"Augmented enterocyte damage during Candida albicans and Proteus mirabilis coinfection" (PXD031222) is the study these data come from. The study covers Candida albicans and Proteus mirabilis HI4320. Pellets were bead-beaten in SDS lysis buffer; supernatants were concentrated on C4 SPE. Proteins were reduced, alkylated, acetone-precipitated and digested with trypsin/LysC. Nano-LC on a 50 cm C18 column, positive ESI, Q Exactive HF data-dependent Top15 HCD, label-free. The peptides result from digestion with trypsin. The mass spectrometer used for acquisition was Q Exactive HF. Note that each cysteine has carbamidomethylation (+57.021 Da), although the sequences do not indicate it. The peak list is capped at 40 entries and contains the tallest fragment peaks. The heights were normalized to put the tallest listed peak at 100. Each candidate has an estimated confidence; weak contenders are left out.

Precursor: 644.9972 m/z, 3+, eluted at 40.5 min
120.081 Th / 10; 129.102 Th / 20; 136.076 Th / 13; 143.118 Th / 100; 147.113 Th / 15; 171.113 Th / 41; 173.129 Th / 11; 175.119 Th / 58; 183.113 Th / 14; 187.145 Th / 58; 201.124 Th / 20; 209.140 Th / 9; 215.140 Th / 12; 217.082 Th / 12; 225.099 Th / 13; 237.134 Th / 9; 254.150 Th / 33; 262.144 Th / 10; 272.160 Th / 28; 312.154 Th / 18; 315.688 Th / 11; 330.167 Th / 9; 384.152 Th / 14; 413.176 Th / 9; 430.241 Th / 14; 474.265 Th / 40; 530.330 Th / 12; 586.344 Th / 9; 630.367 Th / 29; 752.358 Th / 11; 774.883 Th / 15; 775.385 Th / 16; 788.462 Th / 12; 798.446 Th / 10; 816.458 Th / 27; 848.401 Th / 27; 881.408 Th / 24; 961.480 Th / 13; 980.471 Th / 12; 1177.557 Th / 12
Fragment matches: y1 (175.119); y4 (474.265); y6 (752.358); y7 (881.408); y8 (980.471); b8 (816.458); b8-H2O (798.446); a8 (788.462); internal GIT-H2O (254.150); internal GIT (272.160); internal STSH (413.176); imm(Y) (136.076)
Sequence: RGITISTSHVEYDTPTR
Estimated confidence: probable, 90%
Modifications: none
Theoretical neutral mass: 1931.9701 Da
Share of listed intensity explained: 33%
Bond coverage: 6 of 16
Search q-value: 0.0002
Protein match: Elongation factor Tu (tufB, B4F1I0)
Order not shown by the fragments: R1-S8, Y12-D13, T14-T16